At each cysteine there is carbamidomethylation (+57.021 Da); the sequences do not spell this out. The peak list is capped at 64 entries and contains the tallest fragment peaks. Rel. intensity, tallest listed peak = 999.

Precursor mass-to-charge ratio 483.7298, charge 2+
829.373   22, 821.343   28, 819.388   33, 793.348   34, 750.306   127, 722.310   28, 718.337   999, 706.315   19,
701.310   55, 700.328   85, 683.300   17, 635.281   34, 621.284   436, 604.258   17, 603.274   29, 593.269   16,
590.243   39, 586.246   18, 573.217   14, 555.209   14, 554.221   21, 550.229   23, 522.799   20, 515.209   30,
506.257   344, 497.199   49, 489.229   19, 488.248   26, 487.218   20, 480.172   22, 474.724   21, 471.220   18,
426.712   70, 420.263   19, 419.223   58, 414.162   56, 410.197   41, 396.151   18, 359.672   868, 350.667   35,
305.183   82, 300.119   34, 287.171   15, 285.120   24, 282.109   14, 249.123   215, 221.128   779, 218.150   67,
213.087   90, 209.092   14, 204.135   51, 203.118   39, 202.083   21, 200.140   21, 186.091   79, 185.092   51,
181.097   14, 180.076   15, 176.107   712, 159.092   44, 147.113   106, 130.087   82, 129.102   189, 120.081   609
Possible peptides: {"FTPDSNTGK": "99%"}
Mods: none | Theoretical neutral mass: 965.4454 Da | Matched intensity: 76% | Cleavages seen: 8 of 8 | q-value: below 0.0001 | Protein match: Pre-mRNA-splicing regulator female-lethal(2)D (LOC113505526, A0A7E5WU53) | Residues: 160-168 | Species: Trichoplusia ni
Explained peaks:
829.373   22 [n/a], 821.343   28 [n/a], 819.388   33 [y8], 793.348   34 [n/a], 750.306   127 [n/a], 722.310   28 [n/a], 718.337   999 [y7], 706.315   19 [n/a],
701.310   55 [y7-NH3], 700.328   85 [y7-H2O], 683.300   17 [n/a], 635.281   34 [n/a], 621.284   436 [y6], 604.258   17 [y6-NH3], 603.274   29 [y6-H2O], 593.269   16 [n/a],
590.243   39 [n/a], 586.246   18 [n/a], 573.217   14 [n/a], 555.209   14 [n/a], 554.221   21 [n/a], 550.229   23 [n/a], 522.799   20 [n/a], 515.209   30 [int PDSNT],
506.257   344 [y5], 497.199   49 [n/a], 489.229   19 [y5-NH3], 488.248   26 [y5-H2O], 487.218   20 [n/a], 480.172   22 [n/a], 474.724   21 [prec-H2O^2], 471.220   18 [n/a],
426.712   70 [n/a], 420.263   19 [n/a], 419.223   58 [y4], 414.162   56 [int PDSN], 410.197   41 [y8^2], 396.151   18 [n/a], 359.672   868 [y7^2], 350.667   35 [y7-H2O^2],
305.183   82 [y3], 300.119   34 [int PDS], 287.171   15 [y3-H2O], 285.120   24 [n/a], 282.109   14 [int PDS-H2O], 249.123   215 [b2], 221.128   779 [a2], 218.150   67 [n/a],
213.087   90 [int PD], 209.092   14 [n/a], 204.135   51 [y2], 203.118   39 [n/a], 202.083   21 [int SN], 200.140   21 [n/a], 186.091   79 [n/a], 185.092   51 [int PD-CO],
181.097   14 [n/a], 180.076   15 [n/a], 176.107   712 [n/a], 159.092   44 [n/a], 147.113   106 [y1], 130.087   82 [y1-NH3], 129.102   189 [y1-H2O], 120.081   609 [imm. F]

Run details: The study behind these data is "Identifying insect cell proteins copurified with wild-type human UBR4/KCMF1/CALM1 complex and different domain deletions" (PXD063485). Source organism: Trichoplusia ni. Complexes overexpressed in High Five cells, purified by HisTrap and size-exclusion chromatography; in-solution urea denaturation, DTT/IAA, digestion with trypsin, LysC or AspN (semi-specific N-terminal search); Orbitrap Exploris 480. Sample conditions: strain: High Five cells; material: purified recombinant human UBR4/KCMF1/CALM1 complex with copurified insect proteins; extract: HisTrap affinity and size-exclusion purification. Proteins were cut into peptides with trypsin. Instrument used: Orbitrap Exploris 480. Fragmentation used: HCD.